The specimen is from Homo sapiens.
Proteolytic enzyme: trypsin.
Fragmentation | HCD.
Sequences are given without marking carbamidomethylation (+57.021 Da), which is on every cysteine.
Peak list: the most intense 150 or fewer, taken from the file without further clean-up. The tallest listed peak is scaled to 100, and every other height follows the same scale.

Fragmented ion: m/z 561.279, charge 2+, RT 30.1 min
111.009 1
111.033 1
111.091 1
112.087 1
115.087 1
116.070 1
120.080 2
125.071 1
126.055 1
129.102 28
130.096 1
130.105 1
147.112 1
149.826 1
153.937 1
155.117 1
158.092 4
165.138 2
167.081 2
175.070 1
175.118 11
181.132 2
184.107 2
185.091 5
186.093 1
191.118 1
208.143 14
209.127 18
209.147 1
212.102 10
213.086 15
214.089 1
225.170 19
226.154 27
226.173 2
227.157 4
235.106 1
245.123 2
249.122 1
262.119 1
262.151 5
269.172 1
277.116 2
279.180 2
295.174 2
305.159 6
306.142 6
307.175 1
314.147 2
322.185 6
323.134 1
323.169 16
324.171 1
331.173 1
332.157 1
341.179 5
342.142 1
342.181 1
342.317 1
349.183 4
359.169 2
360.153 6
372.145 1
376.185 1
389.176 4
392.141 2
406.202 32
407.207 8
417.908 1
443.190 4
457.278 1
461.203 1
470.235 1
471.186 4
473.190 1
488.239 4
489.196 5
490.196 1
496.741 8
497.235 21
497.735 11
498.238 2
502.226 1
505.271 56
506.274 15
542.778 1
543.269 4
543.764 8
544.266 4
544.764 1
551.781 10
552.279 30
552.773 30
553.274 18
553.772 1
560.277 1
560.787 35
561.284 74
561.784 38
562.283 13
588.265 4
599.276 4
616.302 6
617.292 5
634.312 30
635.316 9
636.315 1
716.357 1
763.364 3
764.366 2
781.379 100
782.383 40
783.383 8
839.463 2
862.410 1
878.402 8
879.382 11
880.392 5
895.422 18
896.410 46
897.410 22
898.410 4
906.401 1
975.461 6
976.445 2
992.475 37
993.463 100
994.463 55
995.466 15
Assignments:
ion	m/z
y1 +R	175.118
y2 +S	262.151
y3 +S	349.183
y4 +G	406.202
y5 +V	505.271
y6 +E	634.312
y7 +F	781.379
y8 +N[Deamidated]	896.410
y9 +P	993.463
y9²⁺	497.235
b2 +KP	226.154
b3 +N[Deamidated]	341.179
b5 +FE	617.292
b6 +V	716.357
y1-NH3	158.092
y2-NH3	245.123
y3-H2O	331.173
y3-NH3	332.157
y4-NH3	389.176
y5-NH3	488.239
y6-H2O	616.302
y7-H2O	763.364
y8-H2O	878.402
y8-NH3	879.382
y9-H2O	975.461
y9-NH3	976.445
b2-H2O	208.143
b2-NH3	209.127
b3-H2O	323.169
b4-H2O	470.235
b5-H2O	599.276
parent-H2O²⁺	552.279
parent-NH3²⁺	552.773
parent²⁺	561.284
int. SS	175.070
int. PN[Deamidated]-CO	185.091
int. PN[Deamidated]	213.086
int. FE-CO	249.122
int. FE	277.116
int. PN[Deamidated]F	360.153
int. FEV	376.185
int. N[Deamidated]FE	392.141
int. PN[Deamidated]FE	489.196
int. PN[Deamidated]FEV	588.265
imm(R-NH3)	112.087
imm(F)	120.080
int. PN[Deamidated]-CO iso1	186.093
b2-H2O iso1	209.147
int. PN[Deamidated] iso1	214.089
b2 iso1	227.157
b3-H2O iso1	324.171
b3 iso1	342.181
y4 iso1	407.207
int. PN[Deamidated]FE iso1	490.196
y9²⁺ iso1	497.735
y9²⁺ iso2	498.238
y5 iso1	506.274
parent-NH3²⁺ iso1	553.274
parent-NH3²⁺ iso2	553.772
parent²⁺ iso1	561.784
parent²⁺ iso2	562.283
y6 iso1	635.316
y6 iso2	636.315
y7-H2O iso1	764.366
y7 iso1	782.383
y7 iso2	783.383
y8-NH3 iso1	880.392
y8 iso1	897.410
y8 iso2	898.410
y9 iso1	994.463
y9 iso2	995.466
Best match: KPN[Deamidated]FEVGSSR
Confidence: confident, 99%
PTMs: deamidation on N3
Calculated monoisotopic mass: 1120.5513 Da
Bond coverage: 9 of 9
Protein match: Anamorsin (CIAPIN1, Q6FI81)
Position in protein: 163-172
Species: Homo sapiens
Order not shown by the fragments: none